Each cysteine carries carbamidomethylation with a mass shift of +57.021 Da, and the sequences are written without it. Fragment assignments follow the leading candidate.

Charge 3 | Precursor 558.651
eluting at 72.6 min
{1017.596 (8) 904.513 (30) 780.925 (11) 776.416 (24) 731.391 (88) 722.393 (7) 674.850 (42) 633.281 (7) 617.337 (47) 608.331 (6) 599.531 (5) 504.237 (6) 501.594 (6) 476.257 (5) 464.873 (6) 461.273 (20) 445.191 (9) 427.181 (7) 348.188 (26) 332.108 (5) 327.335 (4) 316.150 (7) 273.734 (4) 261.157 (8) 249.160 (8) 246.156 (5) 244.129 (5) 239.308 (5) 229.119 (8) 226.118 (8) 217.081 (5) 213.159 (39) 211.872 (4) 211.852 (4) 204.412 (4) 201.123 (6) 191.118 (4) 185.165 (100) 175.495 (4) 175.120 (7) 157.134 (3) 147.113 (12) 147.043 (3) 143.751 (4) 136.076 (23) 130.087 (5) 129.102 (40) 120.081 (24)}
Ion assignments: y1 +K at 147.113; y2 +N at 261.157; y3 +S at 348.188; y4 +L at 461.273; y7 +DSL at 776.416; y8 +K at 904.513; y9 +I at 1017.596; y11^2 +SE at 617.337; y12^2 +D at 674.850; y13^2 +I at 731.391; y14^2 +V at 780.925; b2 +IV at 213.159; y1-H2O at 129.102; y1-NH3 at 130.087; y2-NH3 at 244.129; y11-H2O^2 at 608.331; y13-H2O^2 at 722.393; a2 at 185.165; int. SL at 201.123; int. SE at 217.081; int. ID at 229.119; int. IDS at 316.150; int. DSE at 332.108; int. IDSE at 445.191
Top hit: IVIDSEIKDSLLSNK, almost certain
Molecular formula: C73H128N18O26; Monoisotopic mass: 1672.9247 Da; Explained intensity: 78%; Protein match: MAX gene-associated protein (MGA, Q8IWI9); Position in protein: 2928-2942; Observed mass: 1672.931 Da

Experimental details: Organism of origin: Homo sapiens. The digest was prepared with trypsin. Precursors were fragmented using HCD.